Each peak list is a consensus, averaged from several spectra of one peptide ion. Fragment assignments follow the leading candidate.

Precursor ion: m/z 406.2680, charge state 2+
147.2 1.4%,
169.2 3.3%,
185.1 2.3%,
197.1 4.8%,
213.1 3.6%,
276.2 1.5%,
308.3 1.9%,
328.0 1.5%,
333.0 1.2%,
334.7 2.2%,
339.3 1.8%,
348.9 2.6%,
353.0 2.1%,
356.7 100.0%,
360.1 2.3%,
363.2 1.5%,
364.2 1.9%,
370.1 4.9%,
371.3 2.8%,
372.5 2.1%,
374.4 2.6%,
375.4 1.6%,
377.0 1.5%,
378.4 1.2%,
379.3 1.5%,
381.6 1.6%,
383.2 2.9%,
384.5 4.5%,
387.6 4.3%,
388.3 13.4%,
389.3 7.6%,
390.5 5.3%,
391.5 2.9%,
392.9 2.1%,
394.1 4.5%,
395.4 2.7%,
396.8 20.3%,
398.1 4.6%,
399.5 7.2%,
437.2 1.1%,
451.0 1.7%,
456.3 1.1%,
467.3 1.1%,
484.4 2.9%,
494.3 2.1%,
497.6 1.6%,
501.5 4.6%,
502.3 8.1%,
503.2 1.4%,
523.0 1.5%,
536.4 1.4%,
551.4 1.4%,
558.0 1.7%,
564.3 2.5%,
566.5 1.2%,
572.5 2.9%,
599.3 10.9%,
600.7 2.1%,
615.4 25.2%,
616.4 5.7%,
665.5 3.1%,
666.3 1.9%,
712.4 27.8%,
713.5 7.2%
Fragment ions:
- 502.3: y4
- 615.4: y5
- 712.4: y6
- 356.7: y6++
- 197.1: b2
- 665.5: b6
- 169.2: a2
- 503.2: y4 isotope
- 616.4: y5 isotope
- 713.5: y6 isotope
Suggested sequence: VPLILEK, 0.99
Modifications: none
Molecular formula: C39H70N8O10
Theoretical neutral mass: 810.5215 Da
Explained intensity: 52%
Order not fixed by the main ion series: I4-E6

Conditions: Sampled organism(s): Schizosaccharomyces pombe. Peptide fragmentation: CID. MS2 resolution: low (0.5 m/z tolerance).